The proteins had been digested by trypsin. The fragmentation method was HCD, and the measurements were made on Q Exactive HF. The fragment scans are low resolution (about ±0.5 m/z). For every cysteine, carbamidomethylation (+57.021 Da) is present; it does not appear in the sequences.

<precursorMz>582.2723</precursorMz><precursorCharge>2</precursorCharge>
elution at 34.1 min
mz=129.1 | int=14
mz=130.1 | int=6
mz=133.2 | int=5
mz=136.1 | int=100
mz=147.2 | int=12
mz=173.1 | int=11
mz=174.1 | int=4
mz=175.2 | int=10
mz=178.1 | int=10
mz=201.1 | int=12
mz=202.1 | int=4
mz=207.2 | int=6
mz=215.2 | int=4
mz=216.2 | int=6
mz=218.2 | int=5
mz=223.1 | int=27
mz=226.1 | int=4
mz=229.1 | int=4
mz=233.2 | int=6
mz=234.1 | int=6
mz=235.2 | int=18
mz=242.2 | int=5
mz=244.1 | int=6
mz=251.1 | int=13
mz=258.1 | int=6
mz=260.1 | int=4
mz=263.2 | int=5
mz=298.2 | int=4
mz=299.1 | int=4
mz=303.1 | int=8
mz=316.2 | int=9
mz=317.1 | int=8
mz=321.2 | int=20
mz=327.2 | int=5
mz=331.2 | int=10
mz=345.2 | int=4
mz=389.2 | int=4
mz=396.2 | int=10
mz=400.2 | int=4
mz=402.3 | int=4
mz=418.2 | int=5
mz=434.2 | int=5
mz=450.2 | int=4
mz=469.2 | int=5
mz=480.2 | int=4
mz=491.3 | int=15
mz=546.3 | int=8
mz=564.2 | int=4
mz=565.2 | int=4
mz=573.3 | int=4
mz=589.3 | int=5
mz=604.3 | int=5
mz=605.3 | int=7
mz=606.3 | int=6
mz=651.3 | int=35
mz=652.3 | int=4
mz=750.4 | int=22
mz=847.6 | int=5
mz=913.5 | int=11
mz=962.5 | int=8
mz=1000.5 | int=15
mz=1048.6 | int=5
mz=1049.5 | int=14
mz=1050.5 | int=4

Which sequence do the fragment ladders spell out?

For precursor m/z 582.2723 and charge 2+: neutral mass 1162.530 Da.

y ladder from the C-terminus, baseline water + proton = 19.018:
y1 147.2: +128.2 = K/Q
y3 321.2: +174.0 = tentatively S + S
y4 434.2: +113.0 = L/I
y5 491.3: +57.1 = G
y6 651.3: +160.0 = C(+57.02)
y7 750.4: +99.1 = V
y8 913.5: +163.1 = Y
y9 1000.5: +87.0 = S
The whole peptide (MH+) lies 163.0 above the last y ion, matching Y

These steps get as far as YSYVCGL(174.0 Da)(K/Q), leaving the gaps open. Mass does not tell L from I, so L stands for either.

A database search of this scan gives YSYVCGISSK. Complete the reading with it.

174.0: SS, 174.064 by calculation
Peptide mass: 1162.533 Da (calculated).

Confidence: 99%
Labelled peaks: y1 at 147.2; y3 at 321.2; y4 at 434.2; y5 at 491.3; y6 at 651.3; y7 at 750.4; y8 at 913.5; y9 at 1000.5; b2 at 251.1; y1-H2O at 129.1; y2-H2O at 216.2; y3-H2O at 303.1; b2-H2O at 233.2; b3-H2O at 396.2; a2 at 223.1; precursor-H2O 2+ at 573.3; y6 isotope at 652.3